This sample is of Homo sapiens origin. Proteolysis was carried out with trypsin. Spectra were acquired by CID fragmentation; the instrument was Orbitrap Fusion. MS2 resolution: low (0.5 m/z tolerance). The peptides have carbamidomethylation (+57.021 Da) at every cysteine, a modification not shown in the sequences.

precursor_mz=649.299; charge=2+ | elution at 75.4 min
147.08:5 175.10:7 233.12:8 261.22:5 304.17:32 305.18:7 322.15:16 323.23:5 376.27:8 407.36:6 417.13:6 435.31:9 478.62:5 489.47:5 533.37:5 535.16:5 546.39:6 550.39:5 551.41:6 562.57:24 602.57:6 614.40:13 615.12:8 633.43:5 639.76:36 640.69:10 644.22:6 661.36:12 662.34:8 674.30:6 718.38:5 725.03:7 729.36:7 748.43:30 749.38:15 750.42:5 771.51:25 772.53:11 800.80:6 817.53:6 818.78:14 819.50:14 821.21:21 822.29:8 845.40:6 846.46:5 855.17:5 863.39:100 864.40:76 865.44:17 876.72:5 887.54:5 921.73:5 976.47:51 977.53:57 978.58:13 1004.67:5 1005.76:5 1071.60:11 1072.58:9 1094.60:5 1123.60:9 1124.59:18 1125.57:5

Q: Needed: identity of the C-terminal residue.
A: That is arginine (R).

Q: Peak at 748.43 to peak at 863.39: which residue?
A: Gap 114.96: aspartate (D), residue mass 115.03.

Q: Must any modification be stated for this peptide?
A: No modifications to list.

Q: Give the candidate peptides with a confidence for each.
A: SSFLDSDELER
Reliability: 99%

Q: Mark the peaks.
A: y(7) at 863.39 | y(8) at 976.47 | y(2) at 304.17 | y(6) at 748.43 | y(9)²⁺ at 562.57 | b(3) at 322.15 | y(6) isotope at 749.38 | y(5) at 661.36 | b(4) at 435.31 | y(9) at 1123.60 | y(7)-H2O at 845.40 | y(4) at 546.39 | a(4) at 407.36 | a(2) at 147.08 | b(5) at 550.39